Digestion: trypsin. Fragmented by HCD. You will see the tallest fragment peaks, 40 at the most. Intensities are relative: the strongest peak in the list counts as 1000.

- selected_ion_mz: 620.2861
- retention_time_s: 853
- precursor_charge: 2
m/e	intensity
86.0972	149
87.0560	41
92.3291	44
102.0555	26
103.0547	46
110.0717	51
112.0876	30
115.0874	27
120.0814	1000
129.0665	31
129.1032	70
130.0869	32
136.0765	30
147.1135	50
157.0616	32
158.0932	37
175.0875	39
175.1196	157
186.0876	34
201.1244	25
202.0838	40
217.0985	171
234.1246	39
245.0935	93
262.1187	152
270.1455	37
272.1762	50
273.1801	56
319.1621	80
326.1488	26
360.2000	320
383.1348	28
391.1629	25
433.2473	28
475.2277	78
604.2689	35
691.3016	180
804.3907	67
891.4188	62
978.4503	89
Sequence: FNSSLSEDGQR
Conf.: almost certain
Modified residues: none; Molecular formula: C50H78N16O21; Monoisotopic mass: 1238.5527 Da; Precursor mass error: +4.0 ppm; Bond coverage: 8 of 10; Observed mass: 1238.558 Da; Residues the ladder does not order: F1-N2, G9-Q10
Peak labels:
  175.1196 y1
  360.2000 y3
  475.2277 y4
  604.2689 y5
  691.3016 y6
  804.3907 y7
  891.4188 y8
  978.4503 y9
  262.1187 b2
  158.0932 y1-NH3
  245.0935 b2-NH3
  234.1246 a2
  186.0876 int GQ
  201.1244 int SL
  202.0838 int NS
  86.0972 imm. L/I
  87.0560 imm. N
  102.0555 imm. E
  112.0876 imm. R-NH3
  120.0814 imm. F